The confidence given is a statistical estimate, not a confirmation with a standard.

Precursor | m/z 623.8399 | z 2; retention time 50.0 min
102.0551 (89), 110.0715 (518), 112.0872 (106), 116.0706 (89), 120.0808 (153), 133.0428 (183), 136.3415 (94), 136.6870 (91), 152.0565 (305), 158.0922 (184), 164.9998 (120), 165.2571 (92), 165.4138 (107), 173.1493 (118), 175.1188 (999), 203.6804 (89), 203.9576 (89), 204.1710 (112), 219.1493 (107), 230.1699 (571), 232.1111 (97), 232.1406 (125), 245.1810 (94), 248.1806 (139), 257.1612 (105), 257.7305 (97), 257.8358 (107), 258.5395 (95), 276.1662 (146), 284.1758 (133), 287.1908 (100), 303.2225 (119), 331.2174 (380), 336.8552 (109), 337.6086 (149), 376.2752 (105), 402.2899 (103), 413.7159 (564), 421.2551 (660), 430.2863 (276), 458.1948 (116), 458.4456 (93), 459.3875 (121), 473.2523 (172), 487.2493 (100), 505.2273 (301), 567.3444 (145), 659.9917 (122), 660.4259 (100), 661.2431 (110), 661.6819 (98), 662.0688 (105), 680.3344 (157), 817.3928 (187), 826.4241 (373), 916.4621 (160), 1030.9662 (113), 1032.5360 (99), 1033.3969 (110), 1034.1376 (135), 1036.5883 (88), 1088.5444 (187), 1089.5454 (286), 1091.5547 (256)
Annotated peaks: y_1 at 175.1188, y_3 at 421.2551, y_6 at 680.3344, y_7 at 817.3928, y_8 at 916.4621, b_1 at 331.2174, b_2 at 430.2863, b_3 at 567.3444, b_6 at 826.4241, b_6(2+) at 413.7159, b_7(2+) at 487.2493, y_1-NH3 at 158.0922, y_2-NH3 at 257.1612, a_1 at 303.2225, a_2 at 402.2899, H immonium at 110.0715, R-NH3 immonium at 112.0872, F immonium at 120.0808, whole tag at 230.1699
Top candidate: (+229.16)-TVHSGDFVR [99%]
Precursor mass error: -1.3 ppm | Intensity explained: 50% | Taxon: Mus musculus | Residues the ladder does not order: S4-D6

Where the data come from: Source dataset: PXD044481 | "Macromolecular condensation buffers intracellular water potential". Sample source (organism): Mus musculus. Conditions of this sample: material: primary lung fibroblasts; tmt channels: control, hypoosmotic, hyperosmotic, low temperature, high temperature (duplicates) mixed in one run. Proteolysis: trypsin. Measured on Q Exactive (HCD).